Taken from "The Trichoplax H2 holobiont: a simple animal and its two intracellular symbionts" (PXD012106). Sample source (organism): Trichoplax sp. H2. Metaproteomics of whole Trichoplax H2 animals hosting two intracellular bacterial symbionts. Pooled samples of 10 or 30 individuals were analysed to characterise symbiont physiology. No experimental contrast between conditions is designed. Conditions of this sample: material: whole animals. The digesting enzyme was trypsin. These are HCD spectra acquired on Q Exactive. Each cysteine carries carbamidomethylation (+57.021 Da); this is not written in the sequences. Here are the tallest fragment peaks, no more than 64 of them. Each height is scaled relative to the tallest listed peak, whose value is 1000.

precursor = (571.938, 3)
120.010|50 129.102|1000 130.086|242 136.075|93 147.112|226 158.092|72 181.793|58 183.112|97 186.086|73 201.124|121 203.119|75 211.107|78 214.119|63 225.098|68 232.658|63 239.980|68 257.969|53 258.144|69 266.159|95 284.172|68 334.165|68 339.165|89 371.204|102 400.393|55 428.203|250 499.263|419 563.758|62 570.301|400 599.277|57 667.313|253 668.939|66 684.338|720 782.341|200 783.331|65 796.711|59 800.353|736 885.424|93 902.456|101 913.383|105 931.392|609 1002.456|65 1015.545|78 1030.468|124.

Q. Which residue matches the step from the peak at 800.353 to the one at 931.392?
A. A difference of 131.039 is observed; it matches methionine (M), residue mass 131.040.

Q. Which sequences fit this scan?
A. EVQRGDDMVNAGASHK [firm, 99%]

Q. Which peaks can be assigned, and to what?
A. 129.10 [y1-H2O]; 130.09 [y1-NH3]; 147.11 [y1]; 158.09 [internal-NA-CO]; 186.09 [internal-NA]; 201.12 [a2]; 211.11 [b2-H2O]; 214.12 [internal-VN]; 225.10 [internal-SH]; 266.16 [y2-H2O]; 284.17 [y2]; 334.17 [b6-H2O++]; 339.17 [b3-H2O]; 371.20 [y3]; 499.26 [y5]; 563.76 [b10-H2O++]; 570.30 [b5]; 599.28 [b11-H2O++]; 667.31 [b6-H2O]; 684.34 [y7]; 782.34 [b7-H2O]; 783.33 [b7-NH3]; 800.35 [b7]; 913.38 [b8-H2O]; 931.39 [b8]; 1030.47 [b9]

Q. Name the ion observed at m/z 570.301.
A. mz=570.301; ion=b5; description=the first 5 residues (EVQRG), charge 1+

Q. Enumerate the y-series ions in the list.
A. y1, y2, y3, y5 and y7.

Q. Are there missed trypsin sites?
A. 1, after R4.

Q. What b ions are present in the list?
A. b5, b7, b8 and b9.